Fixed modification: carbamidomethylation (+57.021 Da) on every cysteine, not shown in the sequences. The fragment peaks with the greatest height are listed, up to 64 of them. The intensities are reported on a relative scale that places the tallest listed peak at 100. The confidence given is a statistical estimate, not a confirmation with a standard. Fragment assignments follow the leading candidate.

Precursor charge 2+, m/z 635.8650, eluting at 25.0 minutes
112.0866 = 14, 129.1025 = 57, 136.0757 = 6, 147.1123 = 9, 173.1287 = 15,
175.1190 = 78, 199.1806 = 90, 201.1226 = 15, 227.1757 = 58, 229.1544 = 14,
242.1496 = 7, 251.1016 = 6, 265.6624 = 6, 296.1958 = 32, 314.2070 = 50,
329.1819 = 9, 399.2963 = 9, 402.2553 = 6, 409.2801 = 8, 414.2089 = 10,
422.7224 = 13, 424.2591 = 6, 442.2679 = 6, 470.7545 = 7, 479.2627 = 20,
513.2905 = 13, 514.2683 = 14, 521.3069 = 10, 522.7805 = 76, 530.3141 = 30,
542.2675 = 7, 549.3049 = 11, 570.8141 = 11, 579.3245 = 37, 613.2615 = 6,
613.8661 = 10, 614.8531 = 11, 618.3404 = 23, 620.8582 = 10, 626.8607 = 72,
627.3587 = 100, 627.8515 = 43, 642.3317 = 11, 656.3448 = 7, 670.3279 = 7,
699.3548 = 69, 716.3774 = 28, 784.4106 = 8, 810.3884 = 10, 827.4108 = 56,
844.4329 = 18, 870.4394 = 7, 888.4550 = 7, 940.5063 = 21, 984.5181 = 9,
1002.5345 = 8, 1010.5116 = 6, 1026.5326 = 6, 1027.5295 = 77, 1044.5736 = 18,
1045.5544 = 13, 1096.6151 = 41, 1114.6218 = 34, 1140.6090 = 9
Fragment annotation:
| m/z | ion |
|---|---|
| 175.1190 | y1+ |
| 402.2553 | y3+ |
| 530.3141 | y4+ |
| 716.3774 | y6+ |
| 844.4329 | y7+ |
| 422.7224 | y7++ |
| 479.2627 | y8++ |
| 522.7805 | y9++ |
| 579.3245 | y10++ |
| 227.1757 | b2+ |
| 314.2070 | b3+ |
| 940.5063 | b9+ |
| 1096.6151 | b10+ |
| 513.2905 | y4-NH3+ |
| 642.3317 | y5-NH3+ |
| 699.3548 | y6-NH3+ |
| 827.4108 | y7-NH3+ |
| 414.2089 | y7-NH3++ |
| 470.7545 | y8-NH3++ |
| 1026.5326 | y9-H2O+ |
| 1027.5295 | y9-NH3+ |
| 514.2683 | y9-NH3++ |
| 1140.6090 | y10-NH3+ |
| 570.8141 | y10-NH3++ |
| 296.1958 | b3-H2O+ |
| 409.2801 | b4-H2O+ |
| 199.1806 | a2+ |
| 626.8607 | prec-H2O++ |
| 627.3587 | prec-NH3++ |
| 173.1287 | internal LS-CO |
| 201.1226 | internal LS |
| 242.1496 | internal LQ |
| 329.1819 | internal SLQ |
| 442.2679 | internal LSLQ |
| 112.0866 | imm R-NH3 |
Suggested sequence: LLSLQGEQARR
Reliability: very strong, 99%
Could also be: n/a
Modifications: none | Monoisotopic mass: 1269.7153 Da | Precursor mass error: +0.1 ppm | Share of listed intensity explained: 75% | Backbone bonds with an ion: 9 of 10 | Order taken from the database: G6-E7

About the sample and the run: Recorded for this sample: run type: standard. Fragmentation mode: HCD. Source: synthetic peptides.